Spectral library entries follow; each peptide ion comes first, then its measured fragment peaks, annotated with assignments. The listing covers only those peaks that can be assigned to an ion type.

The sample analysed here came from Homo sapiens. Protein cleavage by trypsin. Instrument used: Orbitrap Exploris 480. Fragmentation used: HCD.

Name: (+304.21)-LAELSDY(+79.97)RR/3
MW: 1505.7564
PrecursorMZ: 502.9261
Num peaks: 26
102.055 29 imm E
112.087 15 imm R-NH3
136.075 7 imm Y
175.118 45 y1
216.042 10 imm Y(ph)
287.628 100 y3 2+
305.215 7 cleaved tag
345.141 11 y4 2+
388.657 9 y5 2+
418.297 22 b1
445.199 38 y6 2+
489.334 27 b2
496.922 10 p-H2O 3+
545.238 13 y8 2+
557.221 15 y3-NH3
574.248 10 y3
590.382 15 a3
618.376 59 b3
672.247 15 y4-NH3
689.276 7 y4
759.280 22 y5-NH3
776.306 26 y5
889.390 12 y6
933.519 11 b6
1072.443 8 y8-NH3
1089.468 8 y8
Est. probability: 0.99

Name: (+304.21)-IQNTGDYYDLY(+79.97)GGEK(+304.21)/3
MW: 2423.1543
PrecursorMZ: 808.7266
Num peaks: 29
101.071 5 imm Q
102.055 5 imm E
136.075 100 imm Y
187.071 3 internal-GE
216.042 26 imm Y(ph)
251.103 3 internal-DY-CO
279.097 8 internal-DY
305.214 8 cleaved tag
329.126 7 internal-LY(+79.97)-CO
357.120 5 internal-LY(+79.97)
418.297 16 b1
442.160 8 internal-DYY
451.319 34 y1
472.147 11 internal-DLY(+79.97)
516.759 4 y6-H2O 2+
546.355 19 b2
580.362 10 y2
637.383 9 y3
660.398 12 b3
694.404 58 y4
761.446 7 b4
818.467 4 b5
916.467 3 b6-NH3
933.493 45 b6
937.432 28 y5
1096.556 23 b7
1165.544 7 y7
1259.624 4 b8
1374.649 16 b9
Est. probability: 0.99